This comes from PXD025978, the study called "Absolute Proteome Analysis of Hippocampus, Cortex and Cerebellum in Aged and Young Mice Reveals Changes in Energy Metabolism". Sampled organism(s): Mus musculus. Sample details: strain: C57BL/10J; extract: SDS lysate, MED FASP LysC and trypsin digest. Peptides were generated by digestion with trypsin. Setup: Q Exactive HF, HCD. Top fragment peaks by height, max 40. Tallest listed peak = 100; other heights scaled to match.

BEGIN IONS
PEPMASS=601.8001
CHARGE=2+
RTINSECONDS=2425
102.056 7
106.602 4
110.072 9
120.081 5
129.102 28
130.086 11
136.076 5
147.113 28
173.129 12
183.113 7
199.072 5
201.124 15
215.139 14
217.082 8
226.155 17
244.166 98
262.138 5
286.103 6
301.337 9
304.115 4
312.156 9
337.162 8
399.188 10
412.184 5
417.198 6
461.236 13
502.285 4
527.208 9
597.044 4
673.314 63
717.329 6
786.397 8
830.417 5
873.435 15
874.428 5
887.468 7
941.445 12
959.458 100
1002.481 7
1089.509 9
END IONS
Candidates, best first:
- LSESLPDAQDK (almost certain, 99%)
Modified residues: none | Mass error: +2.5 ppm | Explained intensity: 48% | Order taken from the database: P6-D7, A8-Q9
Ions assigned:
102.056  imm E
129.102  y1-18
130.086  y1-17
147.113  y1
173.129  a2
183.113  b2-18
201.124  b2
262.138  y2
286.103  int(SES-18)
304.115  int(SES)
312.156  b3-18
337.162  y6^2+
399.188  b4-18
412.184  int(PDAQ)
417.198  b4
461.236  y4
527.208  int(PDAQD)
673.314  y6
786.397  y7
873.435  y8
1002.481  y9
1089.509  y10